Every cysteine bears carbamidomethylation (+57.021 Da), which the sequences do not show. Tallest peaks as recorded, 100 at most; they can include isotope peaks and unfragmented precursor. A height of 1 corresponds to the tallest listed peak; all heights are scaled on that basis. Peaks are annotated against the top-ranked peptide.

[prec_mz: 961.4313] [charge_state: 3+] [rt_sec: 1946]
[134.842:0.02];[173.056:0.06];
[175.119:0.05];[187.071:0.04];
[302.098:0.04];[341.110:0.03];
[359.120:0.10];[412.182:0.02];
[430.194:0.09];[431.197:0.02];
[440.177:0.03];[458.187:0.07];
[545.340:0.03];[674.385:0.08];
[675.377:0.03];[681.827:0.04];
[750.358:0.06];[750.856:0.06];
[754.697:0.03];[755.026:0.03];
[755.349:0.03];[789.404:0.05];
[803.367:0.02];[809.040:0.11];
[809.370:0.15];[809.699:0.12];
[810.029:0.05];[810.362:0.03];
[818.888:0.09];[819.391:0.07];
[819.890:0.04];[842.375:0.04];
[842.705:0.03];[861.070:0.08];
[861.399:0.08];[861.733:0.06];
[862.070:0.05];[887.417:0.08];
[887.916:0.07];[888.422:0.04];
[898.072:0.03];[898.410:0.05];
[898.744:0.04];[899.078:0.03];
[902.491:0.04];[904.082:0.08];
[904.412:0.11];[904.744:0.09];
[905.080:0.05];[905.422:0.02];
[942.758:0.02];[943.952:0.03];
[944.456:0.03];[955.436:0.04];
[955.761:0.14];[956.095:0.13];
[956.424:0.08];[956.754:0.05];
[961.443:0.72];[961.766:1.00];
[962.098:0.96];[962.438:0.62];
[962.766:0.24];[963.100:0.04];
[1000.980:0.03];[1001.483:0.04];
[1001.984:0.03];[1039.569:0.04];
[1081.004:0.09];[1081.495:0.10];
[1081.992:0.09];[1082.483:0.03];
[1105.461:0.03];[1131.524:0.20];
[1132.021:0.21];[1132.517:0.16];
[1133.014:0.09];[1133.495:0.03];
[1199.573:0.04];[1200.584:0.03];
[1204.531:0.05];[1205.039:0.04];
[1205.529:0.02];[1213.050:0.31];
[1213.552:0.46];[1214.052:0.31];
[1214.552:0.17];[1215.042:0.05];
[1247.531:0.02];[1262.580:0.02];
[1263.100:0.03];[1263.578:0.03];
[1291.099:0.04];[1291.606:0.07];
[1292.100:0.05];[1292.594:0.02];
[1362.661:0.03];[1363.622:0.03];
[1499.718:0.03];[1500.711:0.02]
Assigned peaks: 175.119 = y1 +R, 545.340 = y5, 674.385 = y6 +E, 789.404 = y7 +D, 902.491 = y8 +L, 1039.569 = y9 +H, 1199.573 = y10 +C, 1362.661 = y11 +Y, 681.827 = y11++, 1499.718 = y12 +H, 750.358 = y12++, 818.888 = y13++ +H, 887.417 = y14++ +H, 943.952 = y15++ +L, 1000.980 = y16++ +N, 1081.004 = y17++ +C, 1131.524 = y18++ +T, 1213.050 = y19++ +Y, 1262.580 = y20++ +V, 1291.099 = y21++ +G, 861.070 = y21+++, 904.082 = y22+++ +E, 173.056 = b2 +GD, 302.098 = b3 +E, 359.120 = b4 +G, 458.187 = b5 +V, 1204.531 = y19-NH3++, 341.110 = b4-H2O, 440.177 = b5-H2O, 430.194 = a5, 955.436 = precursor-H2O+++, 955.761 = precursor-NH3+++, 187.071 = internal EG, 412.182 = internal HHH, 431.197 = a5 13C, 750.856 = y12++ 13C, 819.391 = y13++ 13C, 819.890 = y13++ 13C2, 861.399 = y21+++ 13C, 861.733 = y21+++ 13C2, 862.070 = y21+++ 13C3, 887.916 = y14++ 13C, 888.422 = y14++ 13C2, 904.412 = y22+++ 13C, 904.744 = y22+++ 13C2, 905.080 = y22+++ 13C3, 944.456 = y15++ 13C, 956.095 = precursor-NH3+++ 13C, 956.424 = precursor-NH3+++ 13C2, 956.754 = precursor-NH3+++ 13C3, 1001.483 = y16++ 13C, 1001.984 = y16++ 13C2, 1132.021 = y18++ 13C, 1132.517 = y18++ 13C2, 1133.014 = y18++ 13C3, 1200.584 = y10 13C, 1205.039 = y19-NH3++ 13C, 1213.552 = y19++ 13C, 1214.052 = y19++ 13C2, 1214.552 = y19++ 13C3, 1291.606 = y21++ 13C, 1292.100 = y21++ 13C2, 1292.594 = y21++ 13C3, 1500.711 = y12 13C
Candidates:
* GDEGVYTCNLHHHYCHLDESLAVR (confident)
PTMs: only the fixed ones | Elemental formula: C122H180N38O40S2 | Matched intensity: 50% | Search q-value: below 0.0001 | From protein: Matrix remodeling-associated protein 8 (Mxra8, Q9DBV4) | Protein's organism: Mus musculus | Observed mass: 2881.272 Da

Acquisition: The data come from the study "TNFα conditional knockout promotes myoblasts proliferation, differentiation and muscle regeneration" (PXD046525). Sample source (organism): Mus musculus. Recorded for this sample: material: primary myoblasts; genotype: floxed control (Tnf flox); time: 2 days differentiation; extract: cytoplasmic protein fraction. The protease here was trypsin. Setup: Orbitrap Exploris 480, HCD.